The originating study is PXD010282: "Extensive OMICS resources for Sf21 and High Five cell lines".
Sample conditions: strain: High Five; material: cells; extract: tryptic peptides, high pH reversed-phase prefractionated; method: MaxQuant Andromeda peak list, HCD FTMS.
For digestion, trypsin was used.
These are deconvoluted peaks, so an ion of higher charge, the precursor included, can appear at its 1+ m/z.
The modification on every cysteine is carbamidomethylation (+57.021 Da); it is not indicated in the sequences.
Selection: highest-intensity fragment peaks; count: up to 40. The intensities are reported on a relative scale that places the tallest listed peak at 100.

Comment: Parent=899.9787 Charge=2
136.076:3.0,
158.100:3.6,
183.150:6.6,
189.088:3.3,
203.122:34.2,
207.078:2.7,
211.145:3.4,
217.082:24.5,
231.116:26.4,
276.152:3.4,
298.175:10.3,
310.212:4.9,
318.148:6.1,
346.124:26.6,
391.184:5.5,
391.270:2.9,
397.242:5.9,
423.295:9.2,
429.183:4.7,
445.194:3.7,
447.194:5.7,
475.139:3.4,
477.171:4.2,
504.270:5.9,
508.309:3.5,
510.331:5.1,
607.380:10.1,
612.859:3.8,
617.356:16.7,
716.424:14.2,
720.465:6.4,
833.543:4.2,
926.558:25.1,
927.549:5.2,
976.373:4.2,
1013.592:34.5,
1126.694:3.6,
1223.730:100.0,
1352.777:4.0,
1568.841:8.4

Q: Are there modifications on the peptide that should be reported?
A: None to report.

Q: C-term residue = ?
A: Lysine (K)

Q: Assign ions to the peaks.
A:
y2+	276.152
y3+	391.184
y4+	504.270
y5+	617.356
y6+	716.424
y8+	926.558
y9+	1013.592
y10+	1126.694
y11+	1223.730
y12+	1352.777
y14+	1568.841
b2+	231.116
b3+	318.148
b4+	447.194
b4-H2O+	429.183
a2+	203.122
internal-PI-CO	183.150
internal-SE-CO	189.088
internal-PI	211.145
internal-SE	217.082
internal-PIS	298.175
internal-PIV	310.212
internal-SEE	346.124
internal-PIVL	423.295
internal-VSEE	445.194
internal-PISPIV	607.380

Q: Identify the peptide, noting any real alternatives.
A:
1. MVSEEPISPIVLIDEK 99%

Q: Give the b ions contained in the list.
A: b2, b3 and b4.

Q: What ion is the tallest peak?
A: For m/z 1223.730, the assignment is y11+: the last 11 residues (PISPIVLIDEK), charge 1+.

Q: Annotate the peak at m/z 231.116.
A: m/z 231.116 is b2+: the first 2 residues (MV), charge 1+.

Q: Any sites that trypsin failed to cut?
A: No site was missed.